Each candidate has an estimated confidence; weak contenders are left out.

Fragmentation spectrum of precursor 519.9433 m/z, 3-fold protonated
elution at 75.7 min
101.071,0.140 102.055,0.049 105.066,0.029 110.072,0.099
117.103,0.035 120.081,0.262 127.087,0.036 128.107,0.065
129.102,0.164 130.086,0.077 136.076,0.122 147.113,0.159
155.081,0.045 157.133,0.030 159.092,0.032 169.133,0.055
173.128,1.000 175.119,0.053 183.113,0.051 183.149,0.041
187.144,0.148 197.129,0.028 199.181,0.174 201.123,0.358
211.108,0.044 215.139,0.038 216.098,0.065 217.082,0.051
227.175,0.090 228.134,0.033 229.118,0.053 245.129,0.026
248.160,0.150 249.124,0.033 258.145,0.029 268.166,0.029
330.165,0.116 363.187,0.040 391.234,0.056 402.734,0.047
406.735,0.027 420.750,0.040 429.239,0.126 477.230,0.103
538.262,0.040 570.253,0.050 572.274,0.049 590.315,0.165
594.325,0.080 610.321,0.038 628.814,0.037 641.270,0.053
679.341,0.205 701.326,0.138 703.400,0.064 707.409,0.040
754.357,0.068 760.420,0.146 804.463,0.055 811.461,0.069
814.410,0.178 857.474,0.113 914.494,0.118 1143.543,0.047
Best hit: SLEVSQGPGLLNDTK
Probability correct: 0.99
PTMs: none; Monoisotopic mass: 1556.8046 Da; Protein match: Polymeric immunoglobulin receptor (PIGR, P01833); Neutral mass: 1556.808 Da; Residues the ladder does not order: S1-L2, S5-Q6
Matched peaks: 101.071 (immonium Q), 102.055 (immonium E), 127.087 (int. GP-CO), 129.102 (y1-H2O), 130.086 (y1-NH3), 147.113 (y1), 155.081 (int. GP), 173.128 (a2), 183.113 (b2-H2O), 199.181 (int. LL-CO), 201.123 (b2), 211.108 (int. EV-H2O), 216.098 (int. SQ), 217.082 (int. DT), 227.175 (int. LL), 228.134 (int. LN), 229.118 (int. EV), 248.160 (y2), 268.166 (int. PGL), 330.165 (b3), 363.187 (y3), 429.239 (b4), 477.230 (y4), 590.315 (y5), 610.321 (int. PGLLND), 703.400 (y6), 760.420 (y7), 857.474 (y8), 914.494 (y9)

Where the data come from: The material is from Homo sapiens. Saliva proteomes were collected with cotton swabs from healthy donors at waking and after breakfast and tooth brushing. Single-run and basic reversed-phase fractionated measurements quantify human and bacterial proteins. The design supports comparing the waking state with the post-prandial state. MS2 fragmentation method: HCD.